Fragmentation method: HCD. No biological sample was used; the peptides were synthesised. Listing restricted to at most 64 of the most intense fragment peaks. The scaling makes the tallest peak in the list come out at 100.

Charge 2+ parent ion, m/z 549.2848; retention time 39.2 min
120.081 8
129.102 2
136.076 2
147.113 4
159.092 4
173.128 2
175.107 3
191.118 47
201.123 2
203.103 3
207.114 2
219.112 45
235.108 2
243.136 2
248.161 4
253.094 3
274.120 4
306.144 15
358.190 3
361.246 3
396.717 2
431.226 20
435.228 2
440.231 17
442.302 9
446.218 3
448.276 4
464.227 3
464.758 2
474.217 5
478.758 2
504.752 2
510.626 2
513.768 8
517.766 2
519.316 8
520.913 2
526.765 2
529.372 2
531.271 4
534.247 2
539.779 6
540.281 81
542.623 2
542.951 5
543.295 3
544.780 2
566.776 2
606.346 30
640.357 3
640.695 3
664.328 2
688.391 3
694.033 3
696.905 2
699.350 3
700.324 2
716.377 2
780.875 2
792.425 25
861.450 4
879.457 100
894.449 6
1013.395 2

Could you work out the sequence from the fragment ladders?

The precursor at m/z 549.2848, charge 2+, has a neutral mass of 1096.555 Da.

Start at 19.018 (water plus a proton) and follow the y series from the C-terminus:
y1 147.113: +128.095 = K
y2 248.161: +101.048 = T
y3 361.246: +113.085 = L/I
y4 448.276: +87.030 = S
y5 519.316: +71.040 = A
y6 606.346: +87.030 = S
y7 792.425: +186.079 = W
y8 879.457: +87.032 = S
Taking the last y ion from MH+ leaves 218.11 = possibly A + F

Take a proton (1.007) as the start and read the b series from the N-terminus:
b2 219.112: +218.105 = possibly A + F
b3 306.144: +87.032 = S

Reading, N- to C-terminus: <gap 218.105>SWSASLTK (unresolved stretches are given as masses). Read L as L or I.

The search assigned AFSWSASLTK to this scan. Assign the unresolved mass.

- AF: calculated 218.106, observed 218.105
Total: 1096.555 Da calculated, 1096.555 Da from the precursor.

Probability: 99%
Fragment ions: 120.081 -> immonium F, 129.102 -> y1-H2O, 147.113 -> y1, 159.092 -> immonium W, 173.128 -> internal SL-CO, 191.118 -> a2, 201.123 -> internal SL, 207.114 -> internal FS-CO, 219.112 -> b2, 235.108 -> internal FS, 248.161 -> y2, 274.120 -> internal SW, 306.144 -> b3, 361.246 -> y3, 396.717 -> y7^2, 431.226 -> y8-H2O^2, 440.231 -> y8^2, 448.276 -> y4, 474.217 -> b4-H2O, 513.768 -> y9^2, 519.316 -> y5, 540.281 -> prec-H2O^2, 606.346 -> y6, 792.425 -> y7, 861.450 -> y8-H2O, 879.457 -> y8